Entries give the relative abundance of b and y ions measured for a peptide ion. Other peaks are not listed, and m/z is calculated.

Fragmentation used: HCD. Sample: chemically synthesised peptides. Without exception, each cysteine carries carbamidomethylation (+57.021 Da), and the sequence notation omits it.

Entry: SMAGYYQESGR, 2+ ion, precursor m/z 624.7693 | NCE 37
1030.459 [100.0] [y(9)]
959.422 [81.0] [y(8)]
902.400 [26.0] [y(7)]
739.337 [90.0] [y(6)]
576.274 [42.0] [y(5)]
448.215 [27.0] [y(4)]
370.172 [3.0] [y(6)²⁺]
347.138 [4.0] [b(4)]
319.172 [32.0] [y(3)]
290.117 [11.0] [b(3)]
232.140 [7.0] [y(2)]
219.080 [60.0] [b(2)]
175.119 [12.0] [y(1)]

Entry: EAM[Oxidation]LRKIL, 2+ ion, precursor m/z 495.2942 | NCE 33
860.539 [6.7] [y(7)]
858.487 [15.6] [b(7)]
789.502 [40.0] [y(6)]
745.403 [65.6] [b(6)]
642.466 [60.0] [y(5)]
617.308 [8.9] [b(5)]
529.382 [43.3] [y(4)]
430.773 [51.1] [y(7)²⁺]
429.747 [100.0] [b(7)²⁺]
395.254 [32.2] [y(6)²⁺]
373.281 [11.1] [y(3)]
373.205 [8.9] [b(6)²⁺]
348.122 [13.3] [b(3)]
321.737 [3.3] [y(5)²⁺]
245.186 [34.4] [y(2)]
201.087 [25.6] [b(2)]
132.102 [42.2] [y(1)]

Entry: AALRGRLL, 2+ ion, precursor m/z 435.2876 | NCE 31
458.309 [81.8] [y(4)]
412.267 [18.2] [b(4)]
399.769 [18.2] [y(7)²⁺]
369.740 [27.3] [b(7)²⁺]
364.250 [18.2] [y(6)²⁺]
313.198 [100.0] [b(6)²⁺]
307.708 [9.1] [y(5)²⁺]
256.166 [9.1] [b(3)]
245.186 [18.2] [y(2)]
143.081 [54.5] [b(2)]
132.102 [54.5] [y(1)]

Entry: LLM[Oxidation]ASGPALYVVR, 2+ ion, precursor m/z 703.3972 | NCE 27
1179.619 [29.0] [y(11)]
1132.607 [1.0] [b(11)]
1032.584 [90.0] [y(10)]
961.547 [97.0] [y(9)]
874.515 [100.0] [y(8)]
870.475 [3.0] [b(9)]
817.493 [64.0] [y(7)]
757.391 [3.0] [b(8)]
720.440 [3.0] [y(6)]
649.403 [9.0] [y(5)]
646.855 [14.0] [y(12)²⁺]
590.313 [46.0] [y(11)²⁺]
589.301 [6.0] [b(6)]
536.319 [21.0] [y(4)]
532.280 [10.0] [b(5)]
481.277 [2.0] [y(9)²⁺]
445.248 [13.0] [b(4)]
437.761 [2.0] [y(8)²⁺]
374.211 [38.0] [b(3)]
373.256 [13.0] [y(3)]
274.187 [9.0] [y(2)]
227.175 [23.0] [b(2)]
175.119 [9.0] [y(1)]

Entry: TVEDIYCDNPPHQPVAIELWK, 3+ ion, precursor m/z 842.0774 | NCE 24
1528.827 [1.0] [y(13)]
1414.784 [5.0] [y(12)]
1317.731 [2.0] [y(11)]
1162.554 [76.0] [y(19)²⁺]
1110.441 [4.0] [b(9)]
1098.033 [32.0] [y(18)²⁺]
1083.620 [2.0] [y(9)]
1040.520 [19.0] [y(17)²⁺]
983.978 [100.0] [y(16)²⁺]
975.457 [4.0] [b(17)²⁺]
955.561 [9.0] [y(8)]
902.446 [44.0] [y(15)²⁺]
881.371 [1.0] [b(7)]
822.431 [17.0] [y(14)²⁺]
764.917 [14.0] [y(13)²⁺]
759.440 [2.0] [y(6)]
721.340 [3.0] [b(6)]
707.896 [53.0] [y(12)²⁺]
688.403 [1.0] [y(5)]
659.369 [4.0] [y(11)²⁺]
610.843 [3.0] [y(10)²⁺]
575.319 [4.0] [y(4)]
558.277 [11.0] [b(5)]
478.284 [2.0] [y(8)²⁺]
446.276 [4.0] [y(3)]
445.193 [31.0] [b(4)]
333.192 [6.0] [y(2)]
330.166 [11.0] [b(3)]
201.123 [54.0] [b(2)]
147.113 [3.0] [y(1)]

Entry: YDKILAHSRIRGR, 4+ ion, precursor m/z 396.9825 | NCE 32
589.865 [62.0] [y(10)²⁺]
533.323 [98.0] [y(9)²⁺]
520.277 [3.0] [b(4)]
501.326 [1.0] [y(4)]
476.781 [45.0] [y(8)²⁺]
474.620 [100.0] [y(12)³⁺]
441.262 [18.0] [y(7)²⁺]
436.277 [94.0] [y(11)³⁺]
407.193 [2.0] [b(3)]
393.579 [92.0] [y(10)³⁺]
372.733 [11.0] [y(6)²⁺]
355.884 [58.0] [y(9)³⁺]
329.217 [5.0] [y(5)²⁺]
318.190 [12.0] [y(8)³⁺]
294.511 [8.0] [y(7)³⁺]
279.098 [13.0] [b(2)]
248.824 [1.0] [y(6)³⁺]
232.140 [4.0] [y(2)]
175.119 [12.0] [y(1)]

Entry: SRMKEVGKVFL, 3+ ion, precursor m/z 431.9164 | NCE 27
916.503 [6.9] [b(8)]
791.466 [6.9] [y(7)]
788.408 [3.4] [b(7)]
731.387 [10.3] [b(6)]
662.424 [34.5] [y(6)]
632.318 [37.9] [b(5)]
581.824 [100.0] [b(10)²⁺]
563.355 [75.9] [y(5)]
508.289 [82.8] [b(9)²⁺]
506.334 [3.4] [y(4)]
503.276 [68.9] [b(4)]
458.755 [44.8] [b(8)²⁺]
378.239 [6.9] [y(3)]
375.181 [27.6] [b(3)]
366.197 [48.3] [b(6)²⁺]
331.715 [10.3] [y(6)²⁺]
316.663 [82.8] [b(5)²⁺]
279.170 [34.5] [y(2)]
252.142 [6.9] [b(4)²⁺]
244.140 [20.7] [b(2)]
132.102 [65.5] [y(1)]

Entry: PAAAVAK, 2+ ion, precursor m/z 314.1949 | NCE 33
530.330 [46.0] [y(6)]
459.293 [28.0] [y(5)]
410.240 [12.0] [b(5)]
388.255 [21.0] [y(4)]
317.218 [32.0] [y(3)]
311.171 [95.0] [b(4)]
240.134 [85.0] [b(3)]
218.150 [100.0] [y(2)]
169.097 [73.0] [b(2)]
147.113 [63.0] [y(1)]

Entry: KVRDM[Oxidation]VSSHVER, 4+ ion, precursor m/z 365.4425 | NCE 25
714.353 [6.1] [y(6)]
627.321 [6.1] [y(5)]
540.289 [4.1] [y(4)]
528.766 [4.1] [b(9)²⁺]
480.732 [2.0] [y(8)²⁺]
444.223 [100.0] [y(11)³⁺]
411.200 [16.3] [y(10)³⁺]
407.214 [4.1] [y(7)²⁺]
403.230 [42.8] [y(3)]
357.680 [14.3] [y(6)²⁺]
314.164 [4.1] [y(5)²⁺]
304.162 [20.4] [y(2)]
270.648 [8.2] [y(4)²⁺]
202.119 [4.1] [y(3)²⁺]
175.119 [8.2] [y(1)]

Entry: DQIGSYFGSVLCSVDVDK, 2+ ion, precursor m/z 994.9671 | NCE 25
1632.757 [1.0] [y(15)]
1575.736 [1.0] [y(14)]
1488.704 [6.0] [y(13)]
1327.599 [2.0] [b(12)]
1325.641 [39.0] [y(12)]
1178.572 [62.0] [y(11)]
1167.568 [5.0] [b(11)]
1121.551 [17.0] [y(10)]
1054.484 [6.0] [b(10)]
1034.519 [15.0] [y(9)]
955.416 [4.0] [b(9)]
935.450 [45.0] [y(8)]
873.424 [49.0] [y(16)²⁺]
868.384 [5.0] [b(8)]
822.366 [32.0] [y(7)]
816.882 [6.0] [y(15)²⁺]
811.362 [20.0] [b(7)]
788.372 [2.0] [y(14)²⁺]
744.856 [2.0] [y(13)²⁺]
664.294 [15.0] [b(6)]
663.324 [5.0] [y(12)²⁺]
662.336 [21.0] [y(6)]
575.304 [7.0] [y(5)]
501.230 [14.0] [b(5)]
476.235 [32.0] [y(4)]
414.198 [17.0] [b(4)]
361.208 [9.0] [y(3)]
357.177 [28.0] [b(3)]
262.140 [25.0] [y(2)]
244.093 [100.0] [b(2)]
147.113 [6.0] [y(1)]

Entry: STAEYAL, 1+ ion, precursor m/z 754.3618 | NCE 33
623.267 [6.4] [b(6)]
552.230 [12.8] [b(5)]
389.167 [100.0] [b(4)]
366.202 [16.7] [y(3)]
260.124 [38.5] [b(3)]
203.139 [21.8] [y(2)]
189.087 [26.9] [b(2)]
132.102 [5.1] [y(1)]

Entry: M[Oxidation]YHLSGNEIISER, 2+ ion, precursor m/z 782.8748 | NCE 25
1417.707 [1.0] [y(12)]
1390.631 [2.0] [b(12)]
1254.644 [7.0] [y(11)]
1174.556 [7.0] [b(10)]
1117.585 [33.0] [y(10)]
1061.472 [5.0] [b(9)]
1004.501 [64.0] [y(9)]
948.388 [4.0] [b(8)]
917.469 [20.0] [y(8)]
860.447 [3.0] [y(7)]
819.345 [2.0] [b(7)]
746.404 [3.0] [y(6)]
709.357 [6.0] [y(12)²⁺]
705.302 [1.0] [b(6)]
648.281 [11.0] [b(5)]
627.826 [100.0] [y(11)²⁺]
617.362 [6.0] [y(5)]
561.249 [25.0] [b(4)]
504.278 [8.0] [y(4)]
448.165 [34.0] [b(3)]
391.194 [14.0] [y(3)]
311.106 [4.0] [b(2)]
304.162 [2.0] [y(2)]
175.119 [8.0] [y(1)]